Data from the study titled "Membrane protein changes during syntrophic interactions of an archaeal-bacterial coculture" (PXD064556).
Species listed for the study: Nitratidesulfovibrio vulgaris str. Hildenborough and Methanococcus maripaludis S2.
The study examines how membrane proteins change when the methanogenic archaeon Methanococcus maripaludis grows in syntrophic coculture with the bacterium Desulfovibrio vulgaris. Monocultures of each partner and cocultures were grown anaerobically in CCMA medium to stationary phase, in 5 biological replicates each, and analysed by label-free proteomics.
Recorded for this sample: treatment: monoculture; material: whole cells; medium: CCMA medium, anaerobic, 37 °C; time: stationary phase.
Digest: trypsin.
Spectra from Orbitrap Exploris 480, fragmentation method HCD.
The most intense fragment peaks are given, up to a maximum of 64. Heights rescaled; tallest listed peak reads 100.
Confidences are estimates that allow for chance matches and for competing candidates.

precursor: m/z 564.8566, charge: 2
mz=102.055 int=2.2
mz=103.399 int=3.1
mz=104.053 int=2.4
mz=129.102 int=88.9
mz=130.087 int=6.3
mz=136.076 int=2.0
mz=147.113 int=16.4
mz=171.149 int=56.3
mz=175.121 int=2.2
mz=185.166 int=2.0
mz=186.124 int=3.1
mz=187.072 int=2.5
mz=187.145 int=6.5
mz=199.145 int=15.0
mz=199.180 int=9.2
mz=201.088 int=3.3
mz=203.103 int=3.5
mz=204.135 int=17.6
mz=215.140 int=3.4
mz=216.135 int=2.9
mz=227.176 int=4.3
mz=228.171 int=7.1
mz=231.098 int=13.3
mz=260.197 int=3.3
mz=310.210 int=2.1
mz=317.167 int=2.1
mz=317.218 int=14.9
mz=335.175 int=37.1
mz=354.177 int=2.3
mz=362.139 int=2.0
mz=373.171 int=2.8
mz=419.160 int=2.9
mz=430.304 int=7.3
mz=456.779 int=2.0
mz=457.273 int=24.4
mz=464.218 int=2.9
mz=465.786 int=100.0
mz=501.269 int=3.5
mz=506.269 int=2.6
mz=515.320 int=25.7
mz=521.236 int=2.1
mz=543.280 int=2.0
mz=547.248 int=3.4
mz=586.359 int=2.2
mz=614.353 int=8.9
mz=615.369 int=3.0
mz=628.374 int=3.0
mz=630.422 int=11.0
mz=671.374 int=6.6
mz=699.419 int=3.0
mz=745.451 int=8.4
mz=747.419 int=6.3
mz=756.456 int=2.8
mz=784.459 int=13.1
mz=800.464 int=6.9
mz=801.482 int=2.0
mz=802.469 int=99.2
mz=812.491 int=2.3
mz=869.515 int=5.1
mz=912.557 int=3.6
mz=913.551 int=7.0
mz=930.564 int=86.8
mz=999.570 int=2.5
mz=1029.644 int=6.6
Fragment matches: [(147.113, "y1 +K"), (260.197, "y2 +L"), (317.218, "y3 +G"), (430.304, "y4 +I"), (630.422, "y6 +SL"), (745.451, "y7 +D"), (802.469, "y8 +G"), (930.564, "y9 +K"), (465.786, "y9(2+)"), (1029.644, "y10 +V"), (515.320, "y10(2+)"), (199.145, "b2 +VV"), (812.491, "b8"), (869.515, "b9 +G"), (129.102, "y1-H2O"), (130.087, "y1-NH3"), (784.459, "y8-H2O"), (912.557, "y9-H2O"), (456.779, "y9-H2O(2+)"), (457.273, "y9-NH3(2+)"), (310.210, "b3-NH3"), (171.149, "a2"), (186.124, "KG internal"), (199.180, "LI-CO internal"), (227.176, "LI internal"), (228.171, "VK internal"), (373.171, "GDSL internal")]
Match: VVKGDSLIGLK
Estimated probability: 99%
Lower-ranked matches: n/a
Formula: C51H93N13O15 | Calculated mass: 1127.6914 Da | Mass error: +6.4 ppm | Cleavages seen: 9 of 10 | Protein's organism: Methanococcus maripaludis | Observed mass: 1127.699 Da